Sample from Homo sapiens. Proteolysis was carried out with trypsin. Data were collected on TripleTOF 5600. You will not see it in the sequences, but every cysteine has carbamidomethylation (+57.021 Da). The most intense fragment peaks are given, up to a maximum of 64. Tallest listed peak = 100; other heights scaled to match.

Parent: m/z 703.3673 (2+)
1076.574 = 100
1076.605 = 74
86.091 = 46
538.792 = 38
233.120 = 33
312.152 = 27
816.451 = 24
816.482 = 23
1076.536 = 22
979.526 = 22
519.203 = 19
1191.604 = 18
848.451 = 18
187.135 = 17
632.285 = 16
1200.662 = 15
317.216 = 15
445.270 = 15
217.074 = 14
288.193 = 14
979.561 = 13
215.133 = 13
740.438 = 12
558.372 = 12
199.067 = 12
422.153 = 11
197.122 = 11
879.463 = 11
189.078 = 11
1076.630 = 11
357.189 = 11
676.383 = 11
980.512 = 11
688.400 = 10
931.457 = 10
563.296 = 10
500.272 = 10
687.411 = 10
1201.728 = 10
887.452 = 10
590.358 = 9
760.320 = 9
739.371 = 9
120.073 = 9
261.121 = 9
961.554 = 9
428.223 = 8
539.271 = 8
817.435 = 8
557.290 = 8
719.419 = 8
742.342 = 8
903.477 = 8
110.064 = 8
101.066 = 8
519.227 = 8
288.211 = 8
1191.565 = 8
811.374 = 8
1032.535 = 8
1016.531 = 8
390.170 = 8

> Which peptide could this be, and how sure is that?
DTLPYEELQGLK - 0.99

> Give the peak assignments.
312.15 [b_3-H2O], 317.22 [y_3], 390.17 [internal PYE], 445.27 [y_4], 538.79 [y_9 2+], 558.37 [y_5], 687.41 [y_6], 816.45 [y_7], 979.53 [y_8], 1076.57 [y_9]

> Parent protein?
Serine/threonine-protein kinase Nek9 (NEK9, Q8TD19), residues 841 to 852.